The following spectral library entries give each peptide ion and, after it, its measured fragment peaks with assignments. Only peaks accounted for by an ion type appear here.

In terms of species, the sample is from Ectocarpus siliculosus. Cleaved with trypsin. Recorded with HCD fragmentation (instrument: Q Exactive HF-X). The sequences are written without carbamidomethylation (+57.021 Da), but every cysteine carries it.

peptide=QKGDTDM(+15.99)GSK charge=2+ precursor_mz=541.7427
84.08 17 immonium K-NH3
129.10 83 y1-H2O
147.11 16 y1
234.15 7 y2
239.15 38 b2-H2O
240.13 38 b2-NH3
291.17 10 y3
297.16 5 b3-NH3
374.20 12 y4-CH4SO
411.20 6 b4-H2O
412.19 10 b4-NH3
438.20 15 y4
445.71 8 y9-CH4SO^2
477.71 10 y9^2
532.74 68 precursor-H2O^2
533.23 100 precursor-NH3^2
553.22 5 y5
590.28 6 y6-CH4SO
627.27 7 b6-H2O
628.26 5 b6-NH3
654.28 14 y6
762.33 33 y8-CH4SO
826.32 34 y8
ID confidence: almost certain

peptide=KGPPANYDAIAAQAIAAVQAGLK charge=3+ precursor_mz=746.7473
157.13 18 internal AI-CO
169.10 20 b2-NH3
185.13 15 internal AI
200.10 29 internal AQ
271.14 24 internal AAQ
317.22 13 y3
388.26 21 y4
457.72 22 b9^2
499.29 14 y5-NH3
514.26 31 b10^2
516.31 23 y5
549.78 49 b11^2
585.30 30 b12^2
615.38 28 y6
684.85 36 b14^2
686.42 61 y7
757.46 100 y8
870.54 69 y9
914.43 95 b9
941.59 47 y10
1069.64 18 y11
1098.56 34 b11
1169.59 30 b12
ID confidence: almost certain

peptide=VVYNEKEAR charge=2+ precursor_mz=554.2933
84.08 35 immonium K-NH3
136.08 41 immonium Y
171.15 100 a2
175.12 31 y1
199.14 40 b2
246.16 24 y2
455.22 60 y7^2
503.30 16 y4
504.76 27 y8^2
632.33 14 y5
746.38 28 y6
892.42 16 y7-NH3
909.44 82 y7
ID confidence: almost certain

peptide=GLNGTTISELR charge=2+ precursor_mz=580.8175
84.05 11 immonium E-H2O
86.10 100 immonium L/I
87.06 15 immonium N
102.06 12 immonium E
143.12 56 a2
171.11 27 b2
175.12 33 y1
288.20 14 y2
504.28 24 y4
617.36 22 y5
718.41 26 y6
819.46 10 y7
876.48 19 y8
990.52 13 y9
ID confidence: almost certain